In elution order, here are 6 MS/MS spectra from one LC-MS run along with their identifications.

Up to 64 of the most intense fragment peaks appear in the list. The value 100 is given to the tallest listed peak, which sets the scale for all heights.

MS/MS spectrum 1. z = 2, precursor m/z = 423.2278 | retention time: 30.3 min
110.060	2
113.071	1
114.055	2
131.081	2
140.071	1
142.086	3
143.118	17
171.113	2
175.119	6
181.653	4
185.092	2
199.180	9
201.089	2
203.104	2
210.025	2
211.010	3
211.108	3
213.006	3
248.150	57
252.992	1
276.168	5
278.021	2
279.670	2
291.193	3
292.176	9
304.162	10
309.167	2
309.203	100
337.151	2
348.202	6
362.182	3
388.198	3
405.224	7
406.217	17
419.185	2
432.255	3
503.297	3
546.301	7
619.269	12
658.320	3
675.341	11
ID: GIENGVTR, 99%
Explained intensity: 16%
Organism: Mycobacterium tuberculosis
Explained peaks: y1 (175.12); y2 (276.17); y4 (432.26); y5 (546.30); y6 (675.34); b2 (171.11); y6-NH3 (658.32); a2 (143.12)

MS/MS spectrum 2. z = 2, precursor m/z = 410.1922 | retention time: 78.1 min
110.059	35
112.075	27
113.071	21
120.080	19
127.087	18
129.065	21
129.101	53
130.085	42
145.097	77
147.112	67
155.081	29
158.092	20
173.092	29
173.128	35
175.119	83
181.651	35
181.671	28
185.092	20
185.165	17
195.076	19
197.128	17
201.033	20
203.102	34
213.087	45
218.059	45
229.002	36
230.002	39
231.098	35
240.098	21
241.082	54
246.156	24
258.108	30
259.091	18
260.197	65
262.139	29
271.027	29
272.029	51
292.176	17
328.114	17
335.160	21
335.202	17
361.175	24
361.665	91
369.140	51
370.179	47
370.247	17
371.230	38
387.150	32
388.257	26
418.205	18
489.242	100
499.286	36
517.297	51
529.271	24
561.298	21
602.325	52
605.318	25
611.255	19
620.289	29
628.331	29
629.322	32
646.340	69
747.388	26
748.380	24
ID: GC(cam)IAAGDR, 90%
Explained intensity: 14%
Organism: Mycobacterium tuberculosis
Explained peaks: y1 (175.12); y4 (418.21); y5 (489.24); y6 (602.33); b2 (218.06); y1-NH3 (158.09)
Further peaks fit a co-eluting peptide: ATEEQLK (2+), giving y1 (147.11); b2 (173.09); y2 (260.20); y3 (388.26); y4 (517.30); y5 (646.34); y6 (747.39)

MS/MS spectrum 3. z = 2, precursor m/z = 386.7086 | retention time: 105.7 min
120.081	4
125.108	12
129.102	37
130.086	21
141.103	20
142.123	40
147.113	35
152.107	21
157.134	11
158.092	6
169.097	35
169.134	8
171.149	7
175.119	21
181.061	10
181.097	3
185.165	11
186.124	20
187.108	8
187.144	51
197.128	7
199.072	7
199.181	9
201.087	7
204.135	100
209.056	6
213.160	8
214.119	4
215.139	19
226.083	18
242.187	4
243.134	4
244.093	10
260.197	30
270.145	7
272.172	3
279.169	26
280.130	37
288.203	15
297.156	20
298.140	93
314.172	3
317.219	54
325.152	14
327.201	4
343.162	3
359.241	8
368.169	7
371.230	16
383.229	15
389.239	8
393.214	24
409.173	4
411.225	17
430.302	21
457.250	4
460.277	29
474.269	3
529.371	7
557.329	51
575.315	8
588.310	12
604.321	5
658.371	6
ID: APFANPR, 90%
Explained intensity: 8%
Organism: Mycobacterium tuberculosis
Explained peaks: y1 (175.12); y2 (272.17); y4 (457.25); y5 (604.32); b2 (169.10); y1-NH3 (158.09); a2 (141.10); immonium F (120.08)
Further peaks fit a co-eluting peptide: LTPAEIK (2+), giving y1 (147.11); b2 (215.14); y2 (260.20); b4 (383.23); y3 (389.24); y4 (460.28); y5 (557.33)

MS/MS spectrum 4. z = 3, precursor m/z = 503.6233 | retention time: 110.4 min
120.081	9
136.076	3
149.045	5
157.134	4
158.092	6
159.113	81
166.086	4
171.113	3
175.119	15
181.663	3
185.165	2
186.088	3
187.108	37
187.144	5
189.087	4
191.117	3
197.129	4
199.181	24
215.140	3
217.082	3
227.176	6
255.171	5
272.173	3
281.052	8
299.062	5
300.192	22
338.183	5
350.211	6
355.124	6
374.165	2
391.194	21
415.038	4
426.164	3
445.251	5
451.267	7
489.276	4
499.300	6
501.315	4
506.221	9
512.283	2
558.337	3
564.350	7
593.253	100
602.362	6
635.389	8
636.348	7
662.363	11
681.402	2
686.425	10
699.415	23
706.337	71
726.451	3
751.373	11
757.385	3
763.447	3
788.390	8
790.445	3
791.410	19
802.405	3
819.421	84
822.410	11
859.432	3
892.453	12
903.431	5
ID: VAQAAAAAGVPTAALAR, 90%
Explained intensity: 10%
Organism: Mycobacterium tuberculosis
Explained peaks: y1 (175.12); y5 (501.32); y6 (602.36); y7 (699.42); y7 2+ (350.21); b2 (171.11); b6 (512.28); y1-NH3 (158.09); y7-H2O (681.40); b8-H2O (636.35)
Further peaks fit a co-eluting peptide: SVLISDSER (2+), giving b2 (187.11); b3 (300.19); y3 (391.19); y4 (506.22); y5 (593.25); y6 (706.34); y7 (819.42)

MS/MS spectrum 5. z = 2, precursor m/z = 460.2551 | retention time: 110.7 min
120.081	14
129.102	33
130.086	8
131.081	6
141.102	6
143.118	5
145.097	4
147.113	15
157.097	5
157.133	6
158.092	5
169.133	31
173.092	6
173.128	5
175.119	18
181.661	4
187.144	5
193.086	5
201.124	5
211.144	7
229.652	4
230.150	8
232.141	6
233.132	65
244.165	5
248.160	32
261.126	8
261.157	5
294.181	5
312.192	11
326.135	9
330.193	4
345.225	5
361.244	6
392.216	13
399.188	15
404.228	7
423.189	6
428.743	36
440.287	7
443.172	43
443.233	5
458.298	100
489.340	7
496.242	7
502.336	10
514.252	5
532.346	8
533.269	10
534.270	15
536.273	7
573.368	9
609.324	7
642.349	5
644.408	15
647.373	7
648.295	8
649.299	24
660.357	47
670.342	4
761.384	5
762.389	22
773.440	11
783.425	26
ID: AGM(ox)AAITLR, 90%
Explained intensity: 8%
Organism: Mycobacterium tuberculosis
Explained peaks: y1 (175.12); y4 (502.34); y5 (573.37); y6 (644.41); y1-NH3 (158.09); y7-H2O (773.44)
Further peaks fit a co-eluting peptide: GVLDEATGR (2+), giving b2 (157.10); y2 (232.14); y4 (404.23); b5 (514.25); y5 (533.27); y6 (648.30); y7 (761.38)

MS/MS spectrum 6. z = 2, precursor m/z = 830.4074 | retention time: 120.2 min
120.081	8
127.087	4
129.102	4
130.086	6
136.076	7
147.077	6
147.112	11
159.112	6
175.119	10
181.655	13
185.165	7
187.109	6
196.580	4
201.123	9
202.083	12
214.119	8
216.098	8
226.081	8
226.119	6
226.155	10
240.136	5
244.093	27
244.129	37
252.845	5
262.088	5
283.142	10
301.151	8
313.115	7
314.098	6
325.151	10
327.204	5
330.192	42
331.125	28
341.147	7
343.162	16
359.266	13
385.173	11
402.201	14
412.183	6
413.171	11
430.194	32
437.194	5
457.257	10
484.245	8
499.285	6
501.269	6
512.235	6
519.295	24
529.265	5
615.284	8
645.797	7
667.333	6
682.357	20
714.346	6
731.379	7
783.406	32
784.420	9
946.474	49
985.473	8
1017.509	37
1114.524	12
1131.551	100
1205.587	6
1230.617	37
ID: VSNEVNAYTYC(cam)LVK, 99%
Explained intensity: 68%
Organism: Mycobacterium tuberculosis
Explained peaks: y1 (147.11); y3 (359.27); y4 (519.30); y5 (682.36); y6 (783.41); y7 (946.47); y8 (1017.51); y9 (1131.55); y10 (1230.62); b2 (187.11); b3 (301.15); b4 (430.19); b5 (529.27); b7 (714.35); y1-H2O (129.10); y1-NH3 (130.09); y9-NH3 (1114.52); b3-H2O (283.14); b4-H2O (412.18); b4-NH3 (413.17); b5-NH3 (512.24); a2 (159.11); a4 (402.20); a5 (501.27); internal SN (202.08); internal VN (214.12); internal NE-CO (216.10); internal NE-H2O (226.08); internal NE (244.09); internal SNE-H2O (313.12); internal NEV-H2O (325.15); internal SNE (331.13); internal NEV (343.16); immonium Y (136.08)

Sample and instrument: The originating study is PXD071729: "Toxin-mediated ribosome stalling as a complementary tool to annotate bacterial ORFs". The sample was prepared from Mycobacterium tuberculosis H37Rv. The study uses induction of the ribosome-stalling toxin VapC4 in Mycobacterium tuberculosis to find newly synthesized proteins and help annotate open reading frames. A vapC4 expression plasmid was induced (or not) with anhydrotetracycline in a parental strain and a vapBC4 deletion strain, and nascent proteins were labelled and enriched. The proteins were cleaved with trypsin. Acquisition was done on Orbitrap Eclipse.